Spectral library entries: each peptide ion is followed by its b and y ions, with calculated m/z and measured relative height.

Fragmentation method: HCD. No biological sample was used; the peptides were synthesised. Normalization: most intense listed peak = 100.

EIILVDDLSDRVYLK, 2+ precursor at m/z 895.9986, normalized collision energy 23
'1644.884' '30' <b14>
'1531.800' '40' <b13>
'1435.779' '30' <y12>
'1368.737' '40' <b12>
'1322.695' '50' <y11>
'1269.668' '5' <b11>
'1223.627' '90' <y10>
'1113.567' '35' <b10>
'1108.600' '60' <y9>
'993.573' '75' <y8>
'911.508' '10' <b8>
'880.489' '35' <y7>
'831.477' '15' <y14 2+>
'822.946' '15' <b14 2+>
'798.424' '45' <b7>
'793.457' '5' <y6>
'774.935' '70' <y13 2+>
'766.404' '40' <b13 2+>
'718.393' '55' <y12 2+>
'684.872' '15' <b12 2+>
'683.397' '50' <b6>
'678.430' '100' <y5>
'661.851' '20' <y11 2+>
'635.338' '15' <b11 2+>
'568.370' '45' <b5>
'522.329' '10' <y4>
'469.302' '65' <b4>
'423.260' '40' <y3>
'356.218' '85' <b3>
'260.197' '60' <y2>
'243.134' '55' <b2>
'147.113' '55' <y1>

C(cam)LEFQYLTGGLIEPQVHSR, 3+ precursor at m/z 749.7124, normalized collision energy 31
'1569.838' '2' <y14>
'1406.775' '3' <y13>
'1293.691' '18' <y12>
'1282.614' '2' <b11>
'1192.643' '19' <y11>
'1169.530' '8' <b10>
'1135.622' '10' <y10>
'1078.600' '4' <y9>
'987.508' '5' <y17 2+>
'965.516' '33' <y8>
'954.439' '5' <b7>
'922.986' '4' <y16 2+>
'852.432' '50' <y7>
'849.452' '3' <y15 2+>
'785.423' '7' <y14 2+>
'723.390' '100' <y6>
'703.891' '5' <y13 2+>
'678.292' '8' <b5>
'647.349' '6' <y12 2+>
'626.337' '5' <y5>
'596.825' '5' <y11 2+>
'550.233' '8' <b4>
'498.278' '8' <y4>
'483.262' '4' <y8 2+>
'403.165' '36' <b3>
'399.210' '17' <y3>
'362.198' '27' <y6 2+>
'274.122' '33' <b2>
'262.151' '9' <y2>
'175.119' '4' <y1>

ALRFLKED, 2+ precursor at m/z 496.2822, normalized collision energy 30
'807.436' '7' <y6>
'729.477' '71' <b6>
'601.382' '56' <b5>
'488.298' '11' <b4>
'460.764' '5' <y7 2+>
'429.763' '100' <b7 2+>
'391.182' '10' <y3>
'365.242' '16' <b6 2+>
'341.230' '10' <b3>
'263.087' '13' <y2>
'185.128' '6' <b2>
'134.045' '25' <y1>

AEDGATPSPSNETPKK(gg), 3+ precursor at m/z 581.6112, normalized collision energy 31
'1198.606' '17' <y10>
'1101.553' '6' <y9>
'1014.521' '34' <y8>
'917.469' '14' <y7>
'830.437' '15' <y6>
'729.305' '7' <b8>
'716.394' '11' <y5>
'714.360' '4' <y13 2+>
'650.331' '38' <y11 2+>
'599.807' '100' <y10 2+>
'587.351' '26' <y4>
'551.280' '20' <y9 2+>
'545.220' '21' <b6>
'507.764' '90' <y8 2+>
'486.303' '55' <y3>
'444.173' '11' <b5>
'389.251' '8' <y2>
'373.135' '6' <b4>
'316.114' '12' <b3>
'261.156' '15' <y1>
'201.087' '49' <b2>

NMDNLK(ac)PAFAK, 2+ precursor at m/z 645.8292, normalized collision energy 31
'1045.568' '35' <y9>
'930.541' '15' <y8>
'816.498' '11' <y7>
'758.350' '3' <b6>
'703.414' '37' <y6>
'588.245' '9' <b5>
'533.308' '100' <y5>
'475.161' '5' <b4>
'436.255' '5' <y4>
'408.753' '1' <y7 2+>
'365.218' '10' <y3>
'361.118' '9' <b3>
'246.091' '18' <b2>
'218.150' '9' <y2>
'147.113' '5' <y1>

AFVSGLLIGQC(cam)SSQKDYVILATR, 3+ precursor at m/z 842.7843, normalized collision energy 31
'1725.859' '13' <y15>
'1540.779' '5' <y13>
'1380.748' '10' <y12>
'1154.620' '22' <y21 2+>
'1105.086' '62' <y20 2+>
'1061.570' '34' <y19 2+>
'1033.059' '16' <y18 2+>
'976.517' '62' <y17 2+>
'950.531' '12' <y8>
'919.975' '78' <y16 2+>
'863.433' '100' <y15 2+>
'835.504' '13' <y7>
'834.922' '5' <y14 2+>
'770.893' '17' <y13 2+>
'688.403' '5' <b7>
'672.440' '5' <y6>
'575.319' '12' <b6>
'573.372' '14' <y5>
'462.235' '4' <b5>
'460.288' '6' <y4>
'347.204' '6' <y3>
'318.181' '6' <b3>
'219.113' '44' <b2>
'175.119' '11' <y1>

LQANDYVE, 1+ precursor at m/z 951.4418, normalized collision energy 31
'804.389' '5' <b7>
'705.320' '17' <b6>
'639.262' '5' <y5>
'542.257' '28' <b5>
'427.230' '13' <b4>
'313.187' '32' <b3>
'247.129' '11' <y2>
'242.150' '100' <b2>

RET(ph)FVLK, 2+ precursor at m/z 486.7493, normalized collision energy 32
'826.386' '27' <b6>
'713.302' '75' <b5>
'614.233' '14' <b4>
'506.334' '12' <y4>
'467.165' '14' <b3>
'359.265' '5' <y3>
'286.151' '18' <b2>
'260.197' '69' <y2>
'147.113' '100' <y1>

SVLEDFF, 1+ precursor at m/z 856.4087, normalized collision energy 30
'691.330' '48' <b6>
'670.308' '29' <y5>
'557.224' '20' <y4>
'544.261' '100' <b5>
'429.234' '44' <b4>
'313.155' '24' <y2>
'300.192' '92' <b3>
'187.108' '66' <b2>
'166.086' '13' <y1>

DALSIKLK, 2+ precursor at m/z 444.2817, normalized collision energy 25
'741.451' '6' <b7>
'701.492' '50' <y6>
'588.408' '100' <y5>
'501.376' '19' <y4>
'500.271' '1' <b5>
'388.292' '10' <y3>
'387.187' '7' <b4>
'386.768' '18' <y7 2+>
'351.250' '48' <y6 2+>
'300.155' '17' <b3>
'294.708' '2' <y5 2+>
'260.197' '6' <y2>
'187.071' '45' <b2>
'147.113' '9' <y1>

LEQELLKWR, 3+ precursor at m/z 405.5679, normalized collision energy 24
'844.504' '9' <y6>
'715.461' '9' <y5>
'613.319' '1' <b5>
'602.377' '12' <y4>
'551.306' '100' <y8 2+>
'500.235' '3' <b4>
'489.293' '17' <y3>
'486.785' '53' <y7 2+>
'422.756' '5' <y6 2+>
'371.193' '3' <b3>
'361.198' '12' <y2>
'358.234' '3' <y5 2+>
'301.692' '2' <y4 2+>
'243.134' '16' <b2>
'175.119' '4' <y1>